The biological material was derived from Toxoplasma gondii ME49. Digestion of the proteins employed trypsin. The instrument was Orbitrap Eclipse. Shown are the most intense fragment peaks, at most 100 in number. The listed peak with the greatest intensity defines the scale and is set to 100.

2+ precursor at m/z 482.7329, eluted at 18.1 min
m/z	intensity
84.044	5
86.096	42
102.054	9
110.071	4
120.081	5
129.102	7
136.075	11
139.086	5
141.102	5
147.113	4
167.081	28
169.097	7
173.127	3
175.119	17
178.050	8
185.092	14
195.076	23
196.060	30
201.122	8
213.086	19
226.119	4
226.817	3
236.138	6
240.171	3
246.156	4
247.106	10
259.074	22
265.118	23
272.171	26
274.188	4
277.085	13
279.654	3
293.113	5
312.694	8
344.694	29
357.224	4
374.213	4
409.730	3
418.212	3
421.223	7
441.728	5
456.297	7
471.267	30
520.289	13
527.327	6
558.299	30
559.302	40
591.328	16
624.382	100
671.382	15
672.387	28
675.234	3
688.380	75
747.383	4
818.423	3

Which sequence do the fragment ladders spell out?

With m/z 482.7329 and charge 2+, the precursor has a neutral mass of 963.451 Da.

Starting from water plus a proton (19.018), the y series reads from the C-terminus:
y1 175.119: +156.101 = R
y2 274.188: +99.069 = V
y3 421.223: +147.035 = M(+15.99)
y4 520.289: +99.066 = V
y5 591.328: +71.039 = A
y6 688.380: +97.052 = P
Taking the last y ion from MH+ leaves 276.08 = possibly E + M(+15.99)

So far the sequence reads {276.08}PAVM(ox)VR, with masses in place of the unread parts.

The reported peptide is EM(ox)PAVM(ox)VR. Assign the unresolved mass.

276.08 Da is EM(ox), whose residues add up to 276.078.
Total: 963.452 Da calculated, 963.451 Da from the precursor.

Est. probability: 99%
Fragment matches: {"84.044": "immonium E-H2O", "102.054": "a1", "175.119": "y1", "213.086": "b2-CH4SO", "259.074": "b2-H2O", "274.188": "y2", "277.085": "b2", "312.694": "y6-CH4SO++", "344.694": "y6++", "357.224": "y3-CH4SO", "418.212": "y7++", "421.223": "y3", "520.289": "y4", "527.327": "y5-CH4SO", "591.328": "y5", "624.382": "y6-CH4SO", "688.380": "y6"}
Probably co-isolated: EYISPQAR, 2+, precursor 482.25. Ions: y2 246.156, b2 293.113, y3 374.213, y4 471.267, y5 558.299, y6 671.382